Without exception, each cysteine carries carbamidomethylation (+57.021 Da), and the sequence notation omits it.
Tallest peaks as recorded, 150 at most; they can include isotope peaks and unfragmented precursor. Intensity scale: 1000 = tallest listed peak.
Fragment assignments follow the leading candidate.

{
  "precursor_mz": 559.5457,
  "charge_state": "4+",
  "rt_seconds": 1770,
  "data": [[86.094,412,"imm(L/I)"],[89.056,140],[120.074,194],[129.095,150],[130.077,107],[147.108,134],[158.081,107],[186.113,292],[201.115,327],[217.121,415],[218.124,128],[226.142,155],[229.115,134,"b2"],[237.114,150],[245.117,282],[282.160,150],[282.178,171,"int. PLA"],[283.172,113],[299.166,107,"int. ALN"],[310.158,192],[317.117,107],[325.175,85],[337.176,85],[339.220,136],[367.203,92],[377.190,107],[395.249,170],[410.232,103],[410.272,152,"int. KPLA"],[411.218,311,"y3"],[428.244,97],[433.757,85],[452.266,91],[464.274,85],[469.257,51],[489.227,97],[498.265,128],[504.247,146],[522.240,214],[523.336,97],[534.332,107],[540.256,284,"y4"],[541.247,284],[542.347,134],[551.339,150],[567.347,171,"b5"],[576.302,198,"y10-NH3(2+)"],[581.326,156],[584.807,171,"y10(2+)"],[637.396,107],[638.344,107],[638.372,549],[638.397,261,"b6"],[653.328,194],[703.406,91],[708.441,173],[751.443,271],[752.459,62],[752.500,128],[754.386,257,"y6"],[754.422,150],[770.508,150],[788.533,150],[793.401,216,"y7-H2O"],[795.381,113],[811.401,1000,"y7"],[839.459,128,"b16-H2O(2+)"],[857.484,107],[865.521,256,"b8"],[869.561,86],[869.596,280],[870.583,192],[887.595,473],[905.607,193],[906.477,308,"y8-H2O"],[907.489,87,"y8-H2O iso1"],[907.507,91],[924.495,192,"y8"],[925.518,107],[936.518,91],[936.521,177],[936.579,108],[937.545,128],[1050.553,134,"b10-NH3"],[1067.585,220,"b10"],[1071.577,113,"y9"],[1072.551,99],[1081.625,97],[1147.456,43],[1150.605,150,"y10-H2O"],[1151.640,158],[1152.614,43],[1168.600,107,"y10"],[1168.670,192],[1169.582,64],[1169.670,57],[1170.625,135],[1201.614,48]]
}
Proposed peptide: DIKPLALNAMPFLGTLETYK
Confidence: 99%
Could also be: none
Mods: none; Elemental formula: C104H167N23O29S; Theoretical neutral mass: 2234.2021 Da; Mass error: -21.6 ppm; Explained intensity: 33%; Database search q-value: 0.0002; Protein: tRNA-specific 2-thiouridylase MnmA (mnmA, O25893)

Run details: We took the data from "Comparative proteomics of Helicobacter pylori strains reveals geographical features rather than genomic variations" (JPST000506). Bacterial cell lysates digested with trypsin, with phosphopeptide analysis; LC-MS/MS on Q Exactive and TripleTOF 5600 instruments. Recorded for this sample: organism: Helicobacter pylori. For digestion, trypsin was used.